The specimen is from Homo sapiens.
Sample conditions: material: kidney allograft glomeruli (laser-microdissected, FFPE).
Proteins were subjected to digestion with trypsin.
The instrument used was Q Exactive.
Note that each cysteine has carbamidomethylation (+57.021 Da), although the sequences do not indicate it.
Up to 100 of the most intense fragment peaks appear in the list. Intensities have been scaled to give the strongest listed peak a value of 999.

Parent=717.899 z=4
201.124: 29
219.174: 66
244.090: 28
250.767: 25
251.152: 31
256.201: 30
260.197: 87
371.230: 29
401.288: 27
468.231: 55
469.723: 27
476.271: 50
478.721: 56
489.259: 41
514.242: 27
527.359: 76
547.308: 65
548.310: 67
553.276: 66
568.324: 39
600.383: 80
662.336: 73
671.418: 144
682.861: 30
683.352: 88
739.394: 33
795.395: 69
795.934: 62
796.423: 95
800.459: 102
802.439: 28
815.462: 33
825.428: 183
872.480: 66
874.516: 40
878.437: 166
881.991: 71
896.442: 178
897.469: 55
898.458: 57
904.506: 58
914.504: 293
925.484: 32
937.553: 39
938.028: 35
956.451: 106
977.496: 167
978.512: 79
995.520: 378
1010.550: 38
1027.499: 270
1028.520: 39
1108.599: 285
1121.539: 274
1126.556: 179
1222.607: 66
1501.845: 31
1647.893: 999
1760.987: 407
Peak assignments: internal LS 201.124, internal HL 251.152, internal LK(+14.02) 256.201, y2 260.197, y3-H2O 371.230, y8-H2O²⁺ 468.231, y4 476.271, b10-H2O²⁺ 489.259, y5 547.308, b6 553.276, y6 662.336, y12²⁺ 682.861, y13²⁺ 739.394, b8 795.395, y14²⁺ 795.934, y16-NH3²⁺ 872.480, b17²⁺ 874.516, b9-H2O 878.437, b9 896.442, y17²⁺ 937.553, b10-H2O 977.496, b10 995.520, b11 1108.599, y10 1121.539, y11 1222.607, y15 1647.893, y16 1760.987
Candidate peptides: {"SALSGHLETVILGLLK(+14.02)TPAQYDASELK": 0.90}
Formula: C129H214N32O41 | Explained intensity: 60% | Cleavages seen: 15 of 26 | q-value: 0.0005 | Order not fixed by the main ion series: S1-H6, L7-E8, P18-Y21, S24-E25, L26-K27